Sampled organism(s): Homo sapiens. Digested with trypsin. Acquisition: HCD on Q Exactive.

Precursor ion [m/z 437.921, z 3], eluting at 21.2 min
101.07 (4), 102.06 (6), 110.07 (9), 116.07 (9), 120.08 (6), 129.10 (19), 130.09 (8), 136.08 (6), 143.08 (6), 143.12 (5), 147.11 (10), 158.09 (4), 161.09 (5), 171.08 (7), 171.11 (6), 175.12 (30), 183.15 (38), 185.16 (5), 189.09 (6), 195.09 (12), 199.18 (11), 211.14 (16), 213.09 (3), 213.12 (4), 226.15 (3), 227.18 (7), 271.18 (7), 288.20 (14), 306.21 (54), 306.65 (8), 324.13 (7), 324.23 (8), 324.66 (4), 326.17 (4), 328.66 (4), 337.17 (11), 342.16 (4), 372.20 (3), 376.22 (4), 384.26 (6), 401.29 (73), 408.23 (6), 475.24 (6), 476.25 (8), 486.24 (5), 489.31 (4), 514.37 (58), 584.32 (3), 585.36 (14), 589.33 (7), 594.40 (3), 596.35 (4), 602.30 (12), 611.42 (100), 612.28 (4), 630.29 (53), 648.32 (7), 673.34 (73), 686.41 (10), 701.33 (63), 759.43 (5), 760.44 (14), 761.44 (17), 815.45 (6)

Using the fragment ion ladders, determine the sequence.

The precursor has m/z 437.921 and charge 3+, which gives a neutral mass of 1310.741 Da.

Take water plus a proton (19.018) as the start and read the y series from the C-terminus:
y1 175.12: +156.10 = R
y2 288.20: +113.08 = L/I
y3 401.29: +113.09 = L/I
y4 514.37: +113.08 = L/I
y5 611.42: +97.05 = P
From the last y ion to the whole peptide (MH+): 700.33 = a gap (residues unknown)

b fragments, read from the N-terminus, starting with one proton (1.007):
b 372.20: +371.19 = a gap (residues unknown)
b 486.24: +114.04 = tentatively N, or G + G
b 630.29: +144.05 = possibly G + S
b 701.33: +71.04 = A

Combined: {371.19}{114.04}{144.05}APLLLR. These steps give only the mass of each gap. Leu and Ile weigh the same, so both are written L.

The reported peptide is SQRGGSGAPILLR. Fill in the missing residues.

SQR accounts for the 371.19 gap (calc. 371.192).
GG accounts for the 114.04 gap (calc. 114.043).
SG accounts for the 144.05 gap (calc. 144.053).
Whole peptide: calculated 1310.742 Da, measured 1310.741.

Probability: 99%
Labelled peaks:
- 611.42: y5
- 401.29: y3
- 673.34: a8
- 701.33: b8
- 514.37: y4
- 306.21: y5^2
- 630.29: b7
- 183.15: int(PI-CO)
- 175.12: y1
- 211.14: int(PI)
- 288.20: y2
- 602.30: a7
- 199.18: int(IL-CO)
- 306.65: b7-H2O^2
- 324.23: int(PIL)
- 227.18: int(IL)
- 271.18: y2-NH3
- 384.26: y3-NH3
- 486.24: b5
- 612.28: b7-H2O
- 101.07: imm. Q
- 158.09: y1-NH3
- 342.16: b8-H2O^2
- 594.40: y5-NH3
- 372.20: b3